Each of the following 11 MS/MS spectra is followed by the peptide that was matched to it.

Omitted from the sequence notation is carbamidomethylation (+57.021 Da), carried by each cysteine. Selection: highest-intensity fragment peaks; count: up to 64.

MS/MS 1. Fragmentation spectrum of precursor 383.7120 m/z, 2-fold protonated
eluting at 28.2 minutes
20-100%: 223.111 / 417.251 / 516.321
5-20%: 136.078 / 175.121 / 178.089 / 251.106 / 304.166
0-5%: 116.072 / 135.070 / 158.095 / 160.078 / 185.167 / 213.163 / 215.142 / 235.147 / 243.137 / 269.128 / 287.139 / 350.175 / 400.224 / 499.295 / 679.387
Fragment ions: imm. Y (136.078), y1-17 (158.095), y1 (175.121), int VL-28 (185.167), int VL (213.163), int LE-28 (215.142), a2 (223.111), int LE (243.137), b2 (251.106), y2-17 (287.139), y2 (304.166), b3 (350.175), y3-17 (400.224), y3 (417.251), y4-17 (499.295), y4 (516.321), y5 (679.387)
Ranked matches:
  SYVLER (confidence 0.99)
Mass error: +9.6 ppm; Cleavages seen: 5 of 5; Neutral mass: 765.409 Da; Order taken from the database: none

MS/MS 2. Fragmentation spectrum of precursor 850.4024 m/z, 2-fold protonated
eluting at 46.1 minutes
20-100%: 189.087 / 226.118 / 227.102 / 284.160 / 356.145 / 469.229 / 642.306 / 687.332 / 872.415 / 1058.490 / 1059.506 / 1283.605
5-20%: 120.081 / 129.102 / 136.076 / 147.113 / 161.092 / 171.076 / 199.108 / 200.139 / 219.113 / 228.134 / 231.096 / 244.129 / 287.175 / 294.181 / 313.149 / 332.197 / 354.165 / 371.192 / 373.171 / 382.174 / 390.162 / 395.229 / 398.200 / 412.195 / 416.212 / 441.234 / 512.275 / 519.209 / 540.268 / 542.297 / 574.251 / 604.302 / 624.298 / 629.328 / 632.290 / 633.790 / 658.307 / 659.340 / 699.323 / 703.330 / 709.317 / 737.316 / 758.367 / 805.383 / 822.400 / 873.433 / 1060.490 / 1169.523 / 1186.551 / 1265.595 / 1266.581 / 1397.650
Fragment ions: imm. F (120.081), y1-18 (129.102), y1 (147.113), a2 (161.092), b2-18 (171.076), b2 (189.087), int LN-28 (200.139), int PQ (226.118), int LN (228.134), b3-18 (284.160), y2 (294.181), y3 (395.229), b4-18 (398.200), int PQW (412.195), b4 (416.212), y4 (542.297), b6-17 (624.298), y5 (629.328), y10-17^2 (633.790), y10^2 (642.306), y11^2 (699.323), y6 (758.367), y7 (872.415), y8 (1058.490), y9-17 (1169.523), y9 (1186.551), y10-18 (1265.595), y10-17 (1266.581), y10 (1283.605), y11 (1397.650)
Ranked matches:
  STLNPQWNESFTFK isolated at M+1 (confidence 0.90)
Cleavages seen: 12 of 13; Neutral mass: 1698.790 Da (M+1 peak); Order taken from the database: S1-T2

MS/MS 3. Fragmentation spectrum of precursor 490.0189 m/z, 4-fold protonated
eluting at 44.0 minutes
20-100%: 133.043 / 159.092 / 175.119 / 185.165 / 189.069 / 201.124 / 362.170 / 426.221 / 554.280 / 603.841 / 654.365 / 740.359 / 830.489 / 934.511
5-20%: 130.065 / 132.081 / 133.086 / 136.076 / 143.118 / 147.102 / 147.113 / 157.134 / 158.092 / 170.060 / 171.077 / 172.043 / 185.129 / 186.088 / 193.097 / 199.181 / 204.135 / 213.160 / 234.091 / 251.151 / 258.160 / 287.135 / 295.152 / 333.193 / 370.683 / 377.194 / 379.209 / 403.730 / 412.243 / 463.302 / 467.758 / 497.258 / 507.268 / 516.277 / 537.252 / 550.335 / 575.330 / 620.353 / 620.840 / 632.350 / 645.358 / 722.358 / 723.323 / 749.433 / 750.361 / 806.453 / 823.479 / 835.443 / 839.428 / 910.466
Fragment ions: int LA-28 (157.134), y1-17 (158.092), imm. W (159.092), y1 (175.119), int LA (185.129), a2 (185.165), int QG (186.088), b2 (213.160), int LH (251.151), int SAQ (287.135), y2-17 (295.152), y7-17^2 (362.170), y7^2 (370.683), b8^2 (403.730), y4 (426.221), b4 (463.302), b9^2 (467.758), y5 (497.258), y6-17 (537.252), b5 (550.335), y6 (554.280), y7 (740.359), b7 (749.433), b8 (806.453), y8 (839.428), y9 (910.466), b9 (934.511)
Ranked matches:
  VLLHSAQGQLAVWGAGGHR (confidence 0.99)
Mass error: +1.2 ppm; Cleavages seen: 13 of 18; Neutral mass: 1956.046 Da; Order taken from the database: V1-L2, L3-H4, A6-Q7, G16-H18
Further peaks fit a co-eluting peptide: CTGYRPILQGFR, charge 3, m/z 489.92; its peaks: y3 (379.209), y4 (507.268), y5 (620.353), y7 (830.489)

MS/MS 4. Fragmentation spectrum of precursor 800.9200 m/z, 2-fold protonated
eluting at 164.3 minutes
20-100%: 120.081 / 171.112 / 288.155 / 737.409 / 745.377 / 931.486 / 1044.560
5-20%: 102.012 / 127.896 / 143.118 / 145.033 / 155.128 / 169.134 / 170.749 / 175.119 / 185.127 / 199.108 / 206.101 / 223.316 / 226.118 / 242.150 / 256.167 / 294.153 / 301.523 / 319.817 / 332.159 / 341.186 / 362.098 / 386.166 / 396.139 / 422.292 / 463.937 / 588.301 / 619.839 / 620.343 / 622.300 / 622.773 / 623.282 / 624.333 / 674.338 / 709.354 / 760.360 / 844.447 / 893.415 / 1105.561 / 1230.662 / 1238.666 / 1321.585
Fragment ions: a2 (143.118), b2 (171.112), y1 (175.119), b3 (242.150), int AAEN (386.166), y5 (674.338), y6 (745.377), y7 (844.447), y8 (931.486), y9 (1044.560)
Ranked matches:
  VAAENALSVAEEQIR isolated at M+1 (confidence 0.90)
Cleavages seen: 8 of 14; Neutral mass: 1599.825 Da (M+1 peak); Order taken from the database: V1-A2, E4-A6, E11-I14

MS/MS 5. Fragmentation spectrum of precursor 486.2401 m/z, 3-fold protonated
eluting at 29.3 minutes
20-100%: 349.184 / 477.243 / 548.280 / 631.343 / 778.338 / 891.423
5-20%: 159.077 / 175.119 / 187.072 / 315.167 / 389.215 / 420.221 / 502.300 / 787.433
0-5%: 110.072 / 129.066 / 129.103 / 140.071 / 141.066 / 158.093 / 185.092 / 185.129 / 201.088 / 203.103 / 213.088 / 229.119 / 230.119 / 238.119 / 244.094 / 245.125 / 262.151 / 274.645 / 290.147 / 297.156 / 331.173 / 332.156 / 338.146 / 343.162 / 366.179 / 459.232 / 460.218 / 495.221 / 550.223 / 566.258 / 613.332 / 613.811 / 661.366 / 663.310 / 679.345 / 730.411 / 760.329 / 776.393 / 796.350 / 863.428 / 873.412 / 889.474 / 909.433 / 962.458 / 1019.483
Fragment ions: imm. H (110.072), int AG (129.066), int AS-18 (141.066), y1-17 (158.093), int AS (159.077), y1 (175.119), int LA (185.129), int AE (201.088), a2 (203.103), b2-18 (213.088), int LD (229.119), y5-18^2 (230.119), y2-17 (245.125), y2 (262.151), y6^2 (274.645), y3-18 (331.173), y3-17 (332.156), int AEH (338.146), y3 (349.184), int HLD (366.179), y4 (420.221), y5-18 (459.232), y5-17 (460.218), y5 (477.243), int EHLD (495.221), y6 (548.280), b5-18 (550.223), y12^2 (613.811), y7 (661.366), b6-18 (663.310), y8 (776.393), b7-18 (778.338), b7 (796.350), y9 (889.474), b8-18 (891.423), b8 (909.433), b9-18 (962.458), b10-18 (1019.483)
Ranked matches:
  ETAEHLDLAGASSR (confidence 0.99)
Mass error: +2.1 ppm; Cleavages seen: 10 of 13; Neutral mass: 1455.698 Da; Order taken from the database: E1-T2, A3-H5

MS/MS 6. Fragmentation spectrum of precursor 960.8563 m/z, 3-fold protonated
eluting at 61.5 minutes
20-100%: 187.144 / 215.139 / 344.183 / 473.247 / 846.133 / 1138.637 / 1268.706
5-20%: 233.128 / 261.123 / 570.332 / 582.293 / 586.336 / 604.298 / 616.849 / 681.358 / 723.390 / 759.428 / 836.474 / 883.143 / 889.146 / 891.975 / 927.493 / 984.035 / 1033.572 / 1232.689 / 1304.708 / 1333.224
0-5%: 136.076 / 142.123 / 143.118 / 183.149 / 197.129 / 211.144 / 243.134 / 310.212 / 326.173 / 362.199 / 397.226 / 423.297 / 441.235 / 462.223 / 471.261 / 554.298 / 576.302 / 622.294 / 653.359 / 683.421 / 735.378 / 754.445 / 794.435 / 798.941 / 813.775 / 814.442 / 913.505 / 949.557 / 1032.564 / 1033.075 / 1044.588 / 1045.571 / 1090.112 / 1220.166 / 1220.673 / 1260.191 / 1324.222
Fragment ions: imm. Y (136.076), int PL-28 (183.149), a2 (187.144), b2-18 (197.129), int PL (211.144), b2 (215.139), int PY-28 (233.128), int LE (243.134), int PY (261.123), int PLV (310.212), b3-18 (326.173), b3 (344.183), y7^2 (362.199), int IPW (397.226), int PLVI (423.297), b4 (441.235), int PYPL (471.261), y5 (473.247), int PYPLV (570.332), a5 (576.302), y6 (586.336), b5 (604.298), y11^2 (616.849), y7 (723.390), y14^2 (798.941), b7 (814.442), y8 (836.474), y23^3 (846.133), y24^3 (889.146), y16^2 (891.975), b8 (913.505), y17^2 (927.493), y9 (949.557), y18^2 (984.035), y19^2 (1033.572), y20^2 (1090.112), y21^2 (1138.637), y22^2 (1220.166), y22^2 isotope (1220.673), y11 (1232.689), y23-17^2 (1260.191), y23^2 (1268.706), y24-18^2 (1324.222), y24^2 (1333.224)
Ranked matches:
  TLEPYPLVIAGEHNIPWLLHLPGSGR isolated at M+1 (confidence 0.90)
Cleavages seen: 16 of 25; Neutral mass: 2879.547 Da (M+1 peak); Order taken from the database: T1-L2, G11-E12, H13-I15, P16-W17, P22-R26

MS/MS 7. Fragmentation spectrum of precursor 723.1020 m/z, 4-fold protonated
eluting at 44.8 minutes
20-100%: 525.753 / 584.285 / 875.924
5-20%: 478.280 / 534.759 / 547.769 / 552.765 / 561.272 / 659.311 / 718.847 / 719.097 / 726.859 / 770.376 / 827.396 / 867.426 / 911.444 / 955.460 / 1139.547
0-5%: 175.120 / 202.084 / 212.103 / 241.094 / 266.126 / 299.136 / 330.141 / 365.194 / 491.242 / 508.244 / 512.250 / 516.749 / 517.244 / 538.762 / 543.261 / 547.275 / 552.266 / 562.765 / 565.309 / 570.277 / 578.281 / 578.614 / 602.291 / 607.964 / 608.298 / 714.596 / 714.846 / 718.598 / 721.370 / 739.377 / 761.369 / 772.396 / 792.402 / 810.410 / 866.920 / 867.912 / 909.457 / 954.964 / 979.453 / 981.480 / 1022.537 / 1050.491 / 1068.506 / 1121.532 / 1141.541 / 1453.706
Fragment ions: y1 (175.120), int NS (202.084), int PN (212.103), b3 (266.126), int PNS (299.136), int SAGN (330.141), b4 (365.194), b5 (478.280), b11^2 (491.242), b12-18^2 (525.753), b12^2 (534.759), b13-18^2 (561.272), b6 (565.309), b13^2 (570.277), y16^3 (584.285), y5 (602.291), y17^3 (607.964), y17^3 isotope (608.298), y6 (659.311), parent-18^4 (718.598), parent-17^4 (718.847), parent-17^4 isotope (719.097), b8-18 (721.370), y13^2 (726.859), b8 (739.377), y14-18^2 (761.369), y14^2 (770.376), y7 (772.396), b9-18 (792.402), b9 (810.410), y15^2 (827.396), y16-18^2 (866.920), y16^2 (875.924), y8 (909.457), y17^2 (911.444), y18^2 (954.964), y18^2 isotope (955.460), b11 (981.480), y9 (1022.537), b12-18 (1050.491), b12 (1068.506), b13-18 (1121.532), b13 (1139.547)
Ranked matches:
  AGHVLSSSAGNSAPNSPMAMLHIGSNPER (confidence 0.99)
Mass error: +4.5 ppm; Cleavages seen: 18 of 28; Neutral mass: 2888.379 Da; Order taken from the database: A1-H3, G10-N11, P17-M20, S25-E28

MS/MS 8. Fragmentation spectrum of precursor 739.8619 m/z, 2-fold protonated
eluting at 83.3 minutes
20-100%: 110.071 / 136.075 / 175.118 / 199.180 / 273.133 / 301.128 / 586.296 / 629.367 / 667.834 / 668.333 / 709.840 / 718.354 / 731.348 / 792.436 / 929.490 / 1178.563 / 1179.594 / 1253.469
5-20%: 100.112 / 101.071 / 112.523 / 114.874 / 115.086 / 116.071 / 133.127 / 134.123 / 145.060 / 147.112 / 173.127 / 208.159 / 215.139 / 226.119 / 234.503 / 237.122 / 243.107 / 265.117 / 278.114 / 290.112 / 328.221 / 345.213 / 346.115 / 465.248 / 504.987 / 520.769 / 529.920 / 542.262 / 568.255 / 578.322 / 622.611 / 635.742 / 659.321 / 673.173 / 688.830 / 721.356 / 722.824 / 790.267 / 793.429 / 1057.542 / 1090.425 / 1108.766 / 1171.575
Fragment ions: imm. Q (101.071), imm. H (110.071), imm. Y (136.075), b1 (145.060), y1 (175.118), int NQ (243.107), int HY-28 (273.133), int YN (278.114), b2-18 (290.112), int HY (301.128), y7^2 (465.248), y8-17^2 (520.769), y9^2 (586.296), y5 (629.367), y10-17^2 (659.321), y10^2 (667.834), y10^2 isotope (668.333), parent-17^2 (731.348), y6 (792.436), y7 (929.490), y8 (1057.542), y9 (1171.575)
Ranked matches:
  [Carbamyl]-TYNQHYNNLLR (confidence 0.99)
Mass error: +2.0 ppm; Cleavages seen: 7 of 10; Neutral mass: 1477.709 Da; Order taken from the database: N7-L10

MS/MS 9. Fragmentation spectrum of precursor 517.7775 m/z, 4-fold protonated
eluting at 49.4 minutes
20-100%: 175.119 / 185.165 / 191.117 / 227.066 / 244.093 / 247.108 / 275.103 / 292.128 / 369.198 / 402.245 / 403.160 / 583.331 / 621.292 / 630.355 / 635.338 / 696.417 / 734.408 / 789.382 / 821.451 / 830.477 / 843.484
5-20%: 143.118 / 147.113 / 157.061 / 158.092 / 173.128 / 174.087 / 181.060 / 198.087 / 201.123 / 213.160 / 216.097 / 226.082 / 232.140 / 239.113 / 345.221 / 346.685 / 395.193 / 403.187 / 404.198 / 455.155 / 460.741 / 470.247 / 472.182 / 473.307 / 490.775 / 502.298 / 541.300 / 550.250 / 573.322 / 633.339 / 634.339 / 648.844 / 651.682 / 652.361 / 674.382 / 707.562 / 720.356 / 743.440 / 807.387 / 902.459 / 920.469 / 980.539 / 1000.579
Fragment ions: y1-17 (158.092), a2 (174.087), y1 (175.119), y2 (232.140), y3 (369.198), y4 (470.247), y8^2 (490.775), y9^2 (541.300), y5 (583.331), y17^3 (651.682), y6 (696.417), y7 (843.484), y8 (980.539)
Ranked matches:
  NSLRPSPSFTHFLLTHGR isolated at M+1 (confidence 0.90)
Cleavages seen: 10 of 17; Neutral mass: 2067.081 Da (M+1 peak); Order taken from the database: S2-F9

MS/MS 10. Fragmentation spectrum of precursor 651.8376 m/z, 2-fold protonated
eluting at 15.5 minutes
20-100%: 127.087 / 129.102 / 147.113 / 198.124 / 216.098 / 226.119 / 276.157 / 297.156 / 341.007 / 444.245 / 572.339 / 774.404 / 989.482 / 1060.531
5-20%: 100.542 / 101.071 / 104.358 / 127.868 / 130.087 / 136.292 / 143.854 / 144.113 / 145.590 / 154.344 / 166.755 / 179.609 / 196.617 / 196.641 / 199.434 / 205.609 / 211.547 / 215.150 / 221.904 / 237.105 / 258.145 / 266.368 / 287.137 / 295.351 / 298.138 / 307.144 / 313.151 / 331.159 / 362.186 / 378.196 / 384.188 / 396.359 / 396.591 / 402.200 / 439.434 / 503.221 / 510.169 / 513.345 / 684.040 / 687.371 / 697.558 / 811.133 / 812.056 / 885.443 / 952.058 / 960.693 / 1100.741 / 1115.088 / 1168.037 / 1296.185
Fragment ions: imm. Q (101.071), y1-18 (129.102), y1-17 (130.087), a1 (144.113), y1 (147.113), a2 (215.150), int SQ (216.098), b2-17 (226.119), y2-18 (258.145), y2 (276.157), int ASQ (287.137), b3-17 (297.156), int PAE (298.138), int SDK-18 (313.151), int SDK (331.159), b4-17 (384.188), y4 (444.245), y5 (572.339), y6 (687.371), y7 (774.404), y8-17 (885.443), y9 (989.482), y10 (1060.531)
Ranked matches:
  [Carbamyl]-KAASQSDKPAEK (confidence 0.99)
Mass error: +2.4 ppm; Cleavages seen: 8 of 11; Neutral mass: 1301.661 Da; Order taken from the database: K1-A2, S4-Q5, P9-A10

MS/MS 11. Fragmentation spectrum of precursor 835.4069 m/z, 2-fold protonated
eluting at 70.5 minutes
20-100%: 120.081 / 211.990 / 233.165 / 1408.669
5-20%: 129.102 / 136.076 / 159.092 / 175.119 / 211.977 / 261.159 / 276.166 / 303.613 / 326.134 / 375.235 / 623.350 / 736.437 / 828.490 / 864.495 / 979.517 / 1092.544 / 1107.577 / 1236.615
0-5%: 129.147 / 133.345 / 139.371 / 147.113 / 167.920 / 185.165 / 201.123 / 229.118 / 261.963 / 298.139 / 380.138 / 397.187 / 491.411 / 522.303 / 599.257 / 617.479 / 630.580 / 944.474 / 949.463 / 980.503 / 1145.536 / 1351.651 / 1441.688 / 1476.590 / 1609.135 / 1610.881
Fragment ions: imm. F (120.081), y1 (175.119), int VT (201.123), a2 (233.165), b2 (261.159), y2 (276.166), y3 (375.235), y4 (522.303), y5 (623.350), y6 (736.437), y7 (864.495), y8 (979.517), y9 (1107.577), y10 (1236.615), y11 (1351.651), y12 (1408.669)
Ranked matches:
  FLGDEQDQITFVTR isolated at M+1 (confidence 0.90)
Cleavages seen: 12 of 13; Neutral mass: 1668.799 Da (M+1 peak); Order taken from the database: F1-L2

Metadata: The biological material was derived from Homo sapiens. Digested with trypsin. Fragmented using HCD.